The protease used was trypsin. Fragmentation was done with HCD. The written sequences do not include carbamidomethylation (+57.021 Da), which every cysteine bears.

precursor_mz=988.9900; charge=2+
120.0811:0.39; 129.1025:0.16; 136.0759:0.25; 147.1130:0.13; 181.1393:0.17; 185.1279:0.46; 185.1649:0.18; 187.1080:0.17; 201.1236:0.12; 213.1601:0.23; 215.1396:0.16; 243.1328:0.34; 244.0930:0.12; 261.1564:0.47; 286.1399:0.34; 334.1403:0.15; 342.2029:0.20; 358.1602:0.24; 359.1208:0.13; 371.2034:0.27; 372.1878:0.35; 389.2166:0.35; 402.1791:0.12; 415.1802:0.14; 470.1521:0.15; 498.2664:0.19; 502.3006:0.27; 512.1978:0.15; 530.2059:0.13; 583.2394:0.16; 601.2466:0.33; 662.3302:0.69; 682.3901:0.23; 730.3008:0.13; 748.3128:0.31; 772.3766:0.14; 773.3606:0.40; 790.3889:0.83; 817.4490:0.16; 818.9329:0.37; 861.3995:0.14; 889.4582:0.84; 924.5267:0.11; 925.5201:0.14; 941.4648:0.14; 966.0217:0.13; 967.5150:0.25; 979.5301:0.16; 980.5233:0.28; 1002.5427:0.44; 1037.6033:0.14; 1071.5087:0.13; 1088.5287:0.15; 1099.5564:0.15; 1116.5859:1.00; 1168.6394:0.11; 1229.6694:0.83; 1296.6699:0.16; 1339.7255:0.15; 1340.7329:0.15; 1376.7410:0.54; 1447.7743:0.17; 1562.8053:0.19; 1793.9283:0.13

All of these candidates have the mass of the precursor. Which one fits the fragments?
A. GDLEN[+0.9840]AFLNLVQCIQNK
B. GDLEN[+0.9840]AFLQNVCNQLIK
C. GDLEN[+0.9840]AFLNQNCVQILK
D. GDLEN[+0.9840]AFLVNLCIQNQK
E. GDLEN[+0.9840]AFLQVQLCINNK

Option: A; peptide: GDLEN[+0.9840]AFLNLVQCIQNK.

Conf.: 0.99
Interpreted peaks: {"y1": 147.1130, "y2": 261.1564, "y3": 389.2166, "y4": 502.3006, "y5": 662.3302, "y6": 790.3889, "y7": 889.4582, "y8": 1002.5427, "y9": 1116.5859, "y10": 1229.6694, "y11": 1376.7410, "y12": 1447.7743, "y13": 1562.8053, "b3": 286.1399, "b4": 415.1802, "b5": 530.2059, "b6": 601.2466, "b7": 748.3128, "b8": 861.3995, "b10": 1088.5287, "y1-H2O": 129.1025, "y3-H2O": 371.2034, "y3-NH3": 372.1878, "y6-NH3": 773.3606, "y9-NH3": 1099.5564, "b5-H2O": 512.1978, "b6-H2O": 583.2394, "b7-H2O": 730.3008, "b10-NH3": 1071.5087, "internal LV-CO": 185.1649, "internal LV": 213.1601, "internal LE-CO": 215.1396, "internal LE": 243.1328, "internal N[+0.9840]AF": 334.1403, "internal DLE": 358.1602, "internal QCI": 402.1791, "imm. F": 120.0811}